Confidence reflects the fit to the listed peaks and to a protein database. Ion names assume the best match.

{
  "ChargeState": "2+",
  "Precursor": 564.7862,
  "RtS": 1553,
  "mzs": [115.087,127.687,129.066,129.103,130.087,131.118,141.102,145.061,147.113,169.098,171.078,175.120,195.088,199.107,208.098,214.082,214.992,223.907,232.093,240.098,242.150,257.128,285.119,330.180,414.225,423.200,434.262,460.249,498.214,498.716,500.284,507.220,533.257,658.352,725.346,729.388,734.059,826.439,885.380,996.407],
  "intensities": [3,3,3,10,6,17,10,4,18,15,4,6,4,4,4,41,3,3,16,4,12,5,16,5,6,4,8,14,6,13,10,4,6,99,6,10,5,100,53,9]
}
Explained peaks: 175.120: y1, 460.249: y4, 658.352: y6, 729.388: y7, 826.439: y8, 145.061: b2, 232.093: b3, 214.082: b3-H2O, 285.119: b4-H2O, 141.102: internal AP-CO, 169.098: internal AP, 199.107: internal PT
Candidate peptides:
1. SGSAPAPTPTSR, 99%
Modified residues: none
Theoretical neutral mass: 1127.5571 Da
Error: +0.7 ppm
Matched intensity: 59%
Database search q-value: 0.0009
Protein match: 2-oxoglutarate dehydrogenase, mitochondrial (Ogdh2, Q95T35)
Organism: Drosophila melanogaster

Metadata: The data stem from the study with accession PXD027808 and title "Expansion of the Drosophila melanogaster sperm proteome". Species sampled: Drosophila melanogaster. The sample: strain: w1118; material: sperm from seminal vesicles; time: 7 days old; medium: cornmeal medium. Enzyme: trypsin. These spectra were measured on Q Exactive.